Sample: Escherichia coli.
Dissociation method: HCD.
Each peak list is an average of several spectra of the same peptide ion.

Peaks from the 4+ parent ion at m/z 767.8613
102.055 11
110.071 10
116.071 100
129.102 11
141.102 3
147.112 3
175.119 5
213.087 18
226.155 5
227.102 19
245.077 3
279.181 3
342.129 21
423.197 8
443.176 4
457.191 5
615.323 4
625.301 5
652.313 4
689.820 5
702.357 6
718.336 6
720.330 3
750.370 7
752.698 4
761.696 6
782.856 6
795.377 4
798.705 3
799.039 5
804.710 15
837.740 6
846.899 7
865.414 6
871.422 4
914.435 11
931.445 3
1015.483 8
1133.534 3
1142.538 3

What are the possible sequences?
- KPAGNFSPDTPHEGEKPAPSTHEVTPDEP: secure

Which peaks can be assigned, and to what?
immonium E (102.055); immonium H (110.071); y1 (116.071); internal PD (213.087); b2 (226.155); y2-H2O (227.102); internal DE (245.077); b3-H2O (279.181); y3-H2O (342.129); internal PSTH (423.197); internal TPDE (443.176); y4 (457.191); b6 (615.323); b12(2+) (625.301); b13(2+) (689.820); b7 (702.357); b14(2+) (718.336); b22(3+) (761.696); b15(2+) (782.856); b23(3+) (804.710); b24(3+) (837.740); b16(2+) (846.899); b25(3+) (871.422); b9 (914.435); b10 (1015.483); b22-NH3(2+) (1133.534)

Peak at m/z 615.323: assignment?
The ion b6 gives the peak at m/z 615.323; it corresponds to the first 6 residues (KPAGNF), charge 1+.

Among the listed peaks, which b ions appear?
b2, b6, b7, b9, b10, b12, b13, b14, b15, b16, b22, b23, b24 and b25.

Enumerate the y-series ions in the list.
y1 and y4.